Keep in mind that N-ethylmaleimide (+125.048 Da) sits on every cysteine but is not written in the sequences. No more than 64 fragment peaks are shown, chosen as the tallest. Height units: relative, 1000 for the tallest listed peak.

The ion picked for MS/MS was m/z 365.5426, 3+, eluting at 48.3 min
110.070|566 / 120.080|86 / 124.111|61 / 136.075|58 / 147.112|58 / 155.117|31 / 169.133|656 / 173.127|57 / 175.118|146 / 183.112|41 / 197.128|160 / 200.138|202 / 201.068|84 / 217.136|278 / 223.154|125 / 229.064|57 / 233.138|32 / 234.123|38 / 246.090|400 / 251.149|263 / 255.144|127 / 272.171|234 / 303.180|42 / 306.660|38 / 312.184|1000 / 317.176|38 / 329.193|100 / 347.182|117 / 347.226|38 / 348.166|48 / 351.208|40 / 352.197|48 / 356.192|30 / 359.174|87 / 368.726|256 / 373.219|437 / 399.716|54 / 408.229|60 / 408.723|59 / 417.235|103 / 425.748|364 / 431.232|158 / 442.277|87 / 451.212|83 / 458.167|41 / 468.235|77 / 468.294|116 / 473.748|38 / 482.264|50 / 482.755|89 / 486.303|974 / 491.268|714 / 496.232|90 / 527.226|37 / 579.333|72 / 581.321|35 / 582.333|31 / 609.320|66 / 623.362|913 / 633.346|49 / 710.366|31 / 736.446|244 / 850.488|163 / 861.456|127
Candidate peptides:
1. LMNLHLTPR (0.99)
Error: -0.6 ppm
Marked peaks:
immonium H: 110.070
y1: 175.118
a2: 217.136
int. LH-CO: 223.154
int. MN: 246.090
int. LH: 251.149
y2-NH3: 255.144
y2: 272.171
y5-H2O^2: 303.180
y5^2: 312.184
int. HLT: 352.197
y3-NH3: 356.192
b3: 359.174
y6^2: 368.726
y3: 373.219
y7-NH3^2: 417.235
y7^2: 425.748
y4-H2O: 468.294
y8-H2O^2: 482.264
y8-NH3^2: 482.755
y4: 486.303
y8^2: 491.268
int. MNLH: 496.232
a5: 581.321
b5: 609.320
y5: 623.362
y6: 736.446
y7: 850.488

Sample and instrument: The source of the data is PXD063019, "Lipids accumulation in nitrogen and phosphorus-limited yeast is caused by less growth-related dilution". Species listed for the study: Yarrowia lipolytica and Rhodotorula toruloides. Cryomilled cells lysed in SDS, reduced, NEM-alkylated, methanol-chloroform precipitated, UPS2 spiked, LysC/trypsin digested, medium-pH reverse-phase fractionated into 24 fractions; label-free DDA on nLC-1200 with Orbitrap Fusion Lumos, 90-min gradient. Experimental condition: strain: IFO0880; material: cells; method: label-free data-dependent acquisition, Orbitrap Fusion Lumos. The proteins underwent trypsin digestion. Method used for fragmentation: HCD.